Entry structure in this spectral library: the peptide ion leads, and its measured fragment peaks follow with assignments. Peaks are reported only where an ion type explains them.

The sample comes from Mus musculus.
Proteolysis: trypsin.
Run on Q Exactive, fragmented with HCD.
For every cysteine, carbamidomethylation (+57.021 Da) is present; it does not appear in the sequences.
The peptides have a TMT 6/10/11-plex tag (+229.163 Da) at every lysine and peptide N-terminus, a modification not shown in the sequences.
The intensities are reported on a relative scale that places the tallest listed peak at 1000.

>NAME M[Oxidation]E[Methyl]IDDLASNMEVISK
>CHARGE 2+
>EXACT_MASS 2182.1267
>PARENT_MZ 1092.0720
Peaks
> 230.17 | 1000 whole tag
> 344.15 | 24 IDD internal
> 376.28 | 336 y1
> 377.21 | 133 b1
> 445.30 | 23 y2-H2O
> 456.27 | 321 b2-CH4SO
> 463.31 | 646 y2
> 492.27 | 33 a2
> 520.27 | 71 b2
> 569.35 | 125 b3-CH4SO
> 576.39 | 356 y3
> 633.35 | 22 b3
> 675.46 | 182 y4
> 684.38 | 389 b4-CH4SO
> 748.37 | 40 b4
> 799.40 | 597 b5-CH4SO
> 804.51 | 73 y5
> 863.40 | 109 b5
> 912.49 | 184 b6-CH4SO
> 935.54 | 51 y6
> 976.48 | 34 b6
> 983.52 | 121 b7-CH4SO
> 1049.59 | 45 y7
> 1060.07 | 219 precursor-CH4SO++
> 1070.55 | 37 b8-CH4SO
> 1136.62 | 92 y8
> 1184.60 | 59 b9-CH4SO
> 1207.66 | 65 y9
> 1315.64 | 29 b10-CH4SO
> 1320.74 | 82 y10
> 1435.77 | 64 y11
> 1444.68 | 65 b11-CH4SO
> 1543.75 | 40 b12-CH4SO
> 1550.79 | 28 y12
> 1551.79 | 37 y12 13C
//
Assignment confidence: 0.90

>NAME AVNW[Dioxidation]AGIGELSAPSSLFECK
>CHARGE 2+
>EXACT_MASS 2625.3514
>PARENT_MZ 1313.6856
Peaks
> 120.08 | 27 Imm-F
> 230.17 | 1000 whole tag
> 273.21 | 308 a1
> 301.21 | 590 b1
> 372.28 | 182 a2
> 376.28 | 188 y1
> 400.28 | 257 b2
> 486.32 | 29 a3
> 514.32 | 138 b3
> 536.31 | 360 y2
> 647.34 | 19 y3-H2O
> 665.35 | 146 y3
> 704.40 | 162 a4
> 732.39 | 212 b4
> 775.43 | 28 a5
> 803.43 | 166 b5
> 812.42 | 126 y4
> 832.45 | 25 a6
> 860.45 | 364 b6
> 925.51 | 62 y5
> 945.54 | 56 a7
> 973.53 | 103 b7
> 974.53 | 108 b7 13C
> 1030.55 | 23 b8
> 1159.59 | 84 b9
> 1196.62 | 182 y8
> 1267.65 | 22 y9
> 1268.66 | 24 y9 13C
> 1272.67 | 62 b10
> 1359.71 | 24 b11
> 1412.73 | 20 b12-H2O
//
Assignment confidence: 0.90